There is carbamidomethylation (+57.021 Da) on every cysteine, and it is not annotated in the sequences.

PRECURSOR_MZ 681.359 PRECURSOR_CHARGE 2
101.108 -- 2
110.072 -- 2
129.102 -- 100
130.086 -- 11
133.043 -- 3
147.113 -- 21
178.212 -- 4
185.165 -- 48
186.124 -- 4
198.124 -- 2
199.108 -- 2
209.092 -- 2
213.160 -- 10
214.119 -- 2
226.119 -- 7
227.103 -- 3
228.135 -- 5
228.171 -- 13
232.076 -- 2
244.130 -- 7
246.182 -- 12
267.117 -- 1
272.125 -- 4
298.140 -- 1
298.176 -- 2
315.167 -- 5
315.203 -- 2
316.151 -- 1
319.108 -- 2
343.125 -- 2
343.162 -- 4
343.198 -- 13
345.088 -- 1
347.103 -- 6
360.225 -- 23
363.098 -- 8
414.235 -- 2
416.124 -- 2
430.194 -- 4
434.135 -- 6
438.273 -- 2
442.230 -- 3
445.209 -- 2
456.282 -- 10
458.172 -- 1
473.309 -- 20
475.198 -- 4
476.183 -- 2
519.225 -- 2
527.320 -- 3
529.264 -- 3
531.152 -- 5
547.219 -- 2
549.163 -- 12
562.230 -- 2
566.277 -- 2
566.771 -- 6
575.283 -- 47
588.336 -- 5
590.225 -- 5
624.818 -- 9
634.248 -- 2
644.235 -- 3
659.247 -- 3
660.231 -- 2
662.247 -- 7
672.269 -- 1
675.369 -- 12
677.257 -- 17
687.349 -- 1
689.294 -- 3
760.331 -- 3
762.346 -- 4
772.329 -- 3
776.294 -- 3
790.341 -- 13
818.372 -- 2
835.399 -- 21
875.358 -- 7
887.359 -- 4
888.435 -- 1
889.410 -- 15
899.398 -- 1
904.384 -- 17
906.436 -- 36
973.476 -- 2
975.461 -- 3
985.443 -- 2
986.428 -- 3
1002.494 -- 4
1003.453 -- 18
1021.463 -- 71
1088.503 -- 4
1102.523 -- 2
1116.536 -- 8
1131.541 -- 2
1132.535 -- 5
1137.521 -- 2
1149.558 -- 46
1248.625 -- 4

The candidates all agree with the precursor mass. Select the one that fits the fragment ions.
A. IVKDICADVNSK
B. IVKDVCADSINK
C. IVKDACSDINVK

C fits best.

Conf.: 99%
Fragment ions:
101.108 → imm. K
129.102 → y1-H2O+
130.086 → y1-NH3+
133.043 → imm. C(cam)
147.113 → y1+
185.165 → a2+
186.124 → int(NV-CO)
213.160 → b2+
214.119 → int(NV)
228.135 → int(IN)
228.171 → y2-H2O+
232.076 → int(AC)
244.130 → int(KD)
246.182 → y2+
298.140 → int(SDI-H2O)
315.167 → int(KDA)
316.151 → int(SDI)
319.108 → int(ACS)
343.162 → int(DIN)
343.198 → y3-NH3+
345.088 → int(CSD-H2O)
347.103 → int(DAC)
360.225 → y3+
363.098 → int(CSD)
414.235 → int(VKDA)
430.194 → int(SDIN)
434.135 → int(DACS)
438.273 → b4-H2O+
442.230 → int(DINV)
445.209 → b8++
456.282 → b4+
473.309 → y4+
475.198 → int(KDAC)
476.183 → int(CSDI)
527.320 → b5+
566.277 → y10-H2O++
566.771 → y10-NH3++
575.283 → y10++
588.336 → y5+
624.818 → y11++
675.369 → y6+
687.349 → b6+
818.372 → y7-NH3+
835.399 → y7+
889.410 → b8+
906.436 → y8+
1002.494 → b9+
1003.453 → y9-H2O+
1021.463 → y9+
1116.536 → b10+
1131.541 → y10-H2O+
1132.535 → y10-NH3+
1149.558 → y10+
1248.625 → y11+